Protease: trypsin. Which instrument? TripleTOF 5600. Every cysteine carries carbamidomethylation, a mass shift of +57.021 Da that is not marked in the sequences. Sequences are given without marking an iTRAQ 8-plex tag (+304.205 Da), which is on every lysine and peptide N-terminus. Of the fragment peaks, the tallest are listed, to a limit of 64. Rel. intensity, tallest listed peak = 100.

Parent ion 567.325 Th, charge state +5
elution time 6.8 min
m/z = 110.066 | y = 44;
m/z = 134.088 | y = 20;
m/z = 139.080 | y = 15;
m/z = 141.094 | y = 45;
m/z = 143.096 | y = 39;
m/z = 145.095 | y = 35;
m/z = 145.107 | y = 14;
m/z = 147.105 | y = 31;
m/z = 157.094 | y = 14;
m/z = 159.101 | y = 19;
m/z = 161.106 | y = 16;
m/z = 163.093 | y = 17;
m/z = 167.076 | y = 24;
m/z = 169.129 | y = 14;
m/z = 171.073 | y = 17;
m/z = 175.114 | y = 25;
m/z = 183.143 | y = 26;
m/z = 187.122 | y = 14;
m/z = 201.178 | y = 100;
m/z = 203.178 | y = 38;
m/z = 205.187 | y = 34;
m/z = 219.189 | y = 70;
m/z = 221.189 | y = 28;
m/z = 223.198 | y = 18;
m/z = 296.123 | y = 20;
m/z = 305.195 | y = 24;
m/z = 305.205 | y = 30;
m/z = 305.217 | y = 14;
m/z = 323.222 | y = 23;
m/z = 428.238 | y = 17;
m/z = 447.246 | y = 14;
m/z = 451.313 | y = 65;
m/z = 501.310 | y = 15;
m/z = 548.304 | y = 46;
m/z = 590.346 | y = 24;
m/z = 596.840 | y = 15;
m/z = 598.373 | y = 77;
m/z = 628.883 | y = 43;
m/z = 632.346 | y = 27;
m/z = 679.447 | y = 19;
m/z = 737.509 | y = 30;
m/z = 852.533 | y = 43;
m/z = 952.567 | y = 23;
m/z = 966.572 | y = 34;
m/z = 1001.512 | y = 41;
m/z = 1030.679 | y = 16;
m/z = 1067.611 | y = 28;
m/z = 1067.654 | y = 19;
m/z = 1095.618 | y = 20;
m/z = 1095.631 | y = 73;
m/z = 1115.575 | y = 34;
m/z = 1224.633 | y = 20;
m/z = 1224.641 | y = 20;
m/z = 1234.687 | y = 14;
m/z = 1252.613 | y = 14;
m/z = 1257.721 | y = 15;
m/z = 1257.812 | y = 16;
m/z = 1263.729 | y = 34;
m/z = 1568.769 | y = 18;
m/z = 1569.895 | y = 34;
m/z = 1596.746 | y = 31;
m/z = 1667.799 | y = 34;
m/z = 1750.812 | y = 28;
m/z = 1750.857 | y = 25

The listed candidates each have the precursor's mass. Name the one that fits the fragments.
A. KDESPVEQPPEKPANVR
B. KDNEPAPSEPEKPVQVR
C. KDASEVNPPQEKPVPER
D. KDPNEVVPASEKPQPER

It is B, KDNEPAPSEPEKPVQVR.

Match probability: 0.99
Fragment annotation: 501.310 is y(4), 598.373 is y(5) +P, 1030.679 is y(6) +K, 628.883 is y(8) 2+ +PE, 1569.895 is y(11) +PSE, 737.509 is b(1) +K, 852.533 is b(2) +D, 966.572 is b(3) +N, 1095.631 is b(4) +E, 596.840 is b(5) 2+ +P, 1263.729 is b(6) +A